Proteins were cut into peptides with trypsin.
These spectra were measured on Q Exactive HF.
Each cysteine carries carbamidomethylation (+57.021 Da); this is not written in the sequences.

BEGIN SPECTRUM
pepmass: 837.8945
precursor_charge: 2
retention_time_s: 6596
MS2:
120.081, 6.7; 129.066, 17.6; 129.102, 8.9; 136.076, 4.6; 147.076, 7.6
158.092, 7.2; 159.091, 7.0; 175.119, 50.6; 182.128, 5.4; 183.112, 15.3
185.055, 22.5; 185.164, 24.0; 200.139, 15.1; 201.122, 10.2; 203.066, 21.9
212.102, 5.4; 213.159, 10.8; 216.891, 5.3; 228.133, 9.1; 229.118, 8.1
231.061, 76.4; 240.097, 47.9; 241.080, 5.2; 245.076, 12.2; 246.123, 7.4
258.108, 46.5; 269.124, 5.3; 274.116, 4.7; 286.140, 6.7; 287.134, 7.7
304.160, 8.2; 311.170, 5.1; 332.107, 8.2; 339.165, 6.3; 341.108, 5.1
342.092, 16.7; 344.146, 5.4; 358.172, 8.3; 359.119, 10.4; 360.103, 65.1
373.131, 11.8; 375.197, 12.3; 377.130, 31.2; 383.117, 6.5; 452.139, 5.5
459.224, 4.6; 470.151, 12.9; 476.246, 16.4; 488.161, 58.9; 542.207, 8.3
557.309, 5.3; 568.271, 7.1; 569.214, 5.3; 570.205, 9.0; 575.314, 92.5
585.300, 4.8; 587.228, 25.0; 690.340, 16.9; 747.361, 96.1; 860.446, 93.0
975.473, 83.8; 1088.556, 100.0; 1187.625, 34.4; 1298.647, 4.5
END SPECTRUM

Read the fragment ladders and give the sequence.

Neutral precursor mass: 1673.774 Da, from m/z 837.8945 at charge 2+.

y series, C-terminal end first, starting from the mass of water plus a proton (19.018):
y1 175.119: +156.101 = R
y2 304.160: +129.041 = E
y3 375.197: +71.037 = A
y4 476.246: +101.049 = T
y5 575.314: +99.068 = V
y6 690.340: +115.026 = D
y7 747.361: +57.021 = G
y8 860.446: +113.085 = L/I
y9 975.473: +115.027 = D
y10 1088.556: +113.083 = L/I
y11 1187.625: +99.069 = V
Beyond the last y ion, up to the whole peptide (MH+): 487.16 = a gap (residues unknown)

The b series is read from the N-terminus and starts from a proton (1.007):
b2 231.061: +230.054 = a mass that would fit D + D
b3 360.103: +129.042 = E
b4 488.161: +128.058 = Q
b5 587.228: +99.067 = V

What the steps support is [gap 230.054]EQVLDLGDVTAER; they leave the rest open. L stands for leucine or isoleucine, which have the same mass.

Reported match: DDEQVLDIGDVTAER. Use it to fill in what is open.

- DD: calculated 230.054, observed 230.054
Calculated mass 1673.774 Da; observed 1673.774 Da.

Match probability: 99%
Peak identities: y10 (1088.556), y7 (747.361), y8 (860.446), y5 (575.314), y9 (975.473), b2 (231.061), b3 (360.103), b4 (488.161), y1 (175.119), int. EQ-H2O (240.097), int. EQ (258.108), y11 (1187.625), b5 (587.228), int. VL-CO (185.164), a2 (203.066), y6 (690.340), b3-H2O (342.092), y4 (476.246), int. VT-H2O (183.112), int. QV-CO (200.139), b4-H2O (470.151), y3 (375.197), int. DE (245.076), int. VL (213.159), int. VT (201.122), int. QV (228.133), b5-NH3 (570.205), y3-NH3 (358.172), y2 (304.160), a3 (332.107), int. LD (229.118), y2-NH3 (287.134), y1-NH3 (158.092), int. DIG (286.140), b5-H2O (569.214), y12-NH3 (1298.647)